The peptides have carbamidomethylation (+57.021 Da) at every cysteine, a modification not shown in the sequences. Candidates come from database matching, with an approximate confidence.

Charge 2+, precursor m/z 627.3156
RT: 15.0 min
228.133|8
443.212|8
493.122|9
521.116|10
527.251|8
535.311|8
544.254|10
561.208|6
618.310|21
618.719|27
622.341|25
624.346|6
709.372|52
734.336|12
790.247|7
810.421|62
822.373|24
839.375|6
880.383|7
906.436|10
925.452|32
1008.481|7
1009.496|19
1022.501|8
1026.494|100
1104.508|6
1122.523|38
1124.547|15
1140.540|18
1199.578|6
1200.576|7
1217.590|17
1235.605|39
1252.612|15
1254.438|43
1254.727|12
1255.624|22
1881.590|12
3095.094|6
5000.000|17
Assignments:
535.311,y5
622.341,y6
709.372,y7
810.421,y8
925.452,y9
1026.494,y10
1140.540,y11
228.133,b2
1008.481,y10-18
1122.523,y11-18
527.251,b5-18
618.310,parent-18^2
Leading candidate: LNTDTSSSSTLK
How sure: near certain
Next best: -
Mods: none | Calculated monoisotopic mass: 1252.6147 Da | Backbone bonds with an ion: 7 of 11 | Order not shown by the fragments: S8-K12

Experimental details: Sample: Adineta vaga. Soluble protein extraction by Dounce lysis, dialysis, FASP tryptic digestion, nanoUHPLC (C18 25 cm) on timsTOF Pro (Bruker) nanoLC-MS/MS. Sample conditions: material: whole animal soluble protein extract. Digested with trypsin. MS instrument: timsTOF Pro.